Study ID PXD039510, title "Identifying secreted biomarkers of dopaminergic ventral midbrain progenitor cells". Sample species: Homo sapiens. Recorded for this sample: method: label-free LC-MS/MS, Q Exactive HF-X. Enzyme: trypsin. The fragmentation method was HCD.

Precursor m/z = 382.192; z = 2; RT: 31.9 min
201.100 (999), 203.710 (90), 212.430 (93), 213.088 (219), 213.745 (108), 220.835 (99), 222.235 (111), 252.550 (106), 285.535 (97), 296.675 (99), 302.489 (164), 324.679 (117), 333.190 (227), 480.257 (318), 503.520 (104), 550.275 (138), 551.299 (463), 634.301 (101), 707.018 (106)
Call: DPAFSAR (98%)
Backbone bonds with an ion: 4 of 6; Protein match: Multiple epidermal growth factor-like domains protein 8 (MEGF8, Q7Z7M0); Position in protein: 222-228
Peak labels: b(2) = 213.088, y(6)^2+ = 324.679, y(3) = 333.190, y(4) = 480.257, y(5) = 551.299